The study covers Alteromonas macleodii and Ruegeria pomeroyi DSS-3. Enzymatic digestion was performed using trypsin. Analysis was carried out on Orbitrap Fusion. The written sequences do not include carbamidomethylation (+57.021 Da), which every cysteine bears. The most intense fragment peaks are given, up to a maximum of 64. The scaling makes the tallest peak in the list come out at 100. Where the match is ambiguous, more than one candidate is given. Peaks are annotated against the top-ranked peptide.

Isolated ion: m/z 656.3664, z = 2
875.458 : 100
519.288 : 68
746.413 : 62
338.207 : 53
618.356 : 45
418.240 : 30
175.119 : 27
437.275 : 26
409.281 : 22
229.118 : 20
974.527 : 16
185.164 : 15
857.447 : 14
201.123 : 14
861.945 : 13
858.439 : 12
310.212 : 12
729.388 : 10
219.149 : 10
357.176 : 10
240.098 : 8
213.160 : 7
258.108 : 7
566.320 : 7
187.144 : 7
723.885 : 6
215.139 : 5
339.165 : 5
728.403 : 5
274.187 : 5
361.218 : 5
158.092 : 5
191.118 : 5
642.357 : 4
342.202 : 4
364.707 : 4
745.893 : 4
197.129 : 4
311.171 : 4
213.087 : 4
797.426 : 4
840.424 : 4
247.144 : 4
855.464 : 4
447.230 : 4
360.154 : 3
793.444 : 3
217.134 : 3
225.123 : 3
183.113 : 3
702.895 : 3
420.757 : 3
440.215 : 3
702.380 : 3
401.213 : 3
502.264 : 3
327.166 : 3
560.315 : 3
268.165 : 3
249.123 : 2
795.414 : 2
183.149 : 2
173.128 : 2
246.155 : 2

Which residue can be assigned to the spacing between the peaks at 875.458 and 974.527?
The match is valine (V): gap 99.069, residue mass 99.068.

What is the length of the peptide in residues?
The peptide has 12 residues.

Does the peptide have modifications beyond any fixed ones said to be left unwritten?
Yes, this peptide has cyclisation to pyroglutamate on the N-terminus.

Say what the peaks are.
y8 875.46, y5 519.29, y7 746.41, b3 338.21, y6 618.36, y4 418.24, y1 175.12, b4 437.28, a4 409.28, int. VE 229.12, y9 974.53, int. LV-CO 185.16, y8-H2O 857.45, int. VT 201.12, a3 310.21, y7-NH3 729.39, int. VEQ 357.18, int. EQ-H2O 240.10, int. LV 213.16, int. EQ 258.11, b5 566.32, int. VEQ-H2O 339.17, y7-H2O 728.40, y2 274.19, y3 361.22, y1-NH3 158.09, int. LVE 342.20, y7-H2O++ 364.71, a2 197.13, b7 793.44, b2 225.12, int. VT-H2O 183.11, y4-NH3 401.21, y5-NH3 502.26, int. VT-CO 173.13

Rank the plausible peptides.
(pyro)-QLLVEQVTGSVR
Certainty: secure

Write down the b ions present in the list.
b2, b3, b4, b5 and b7.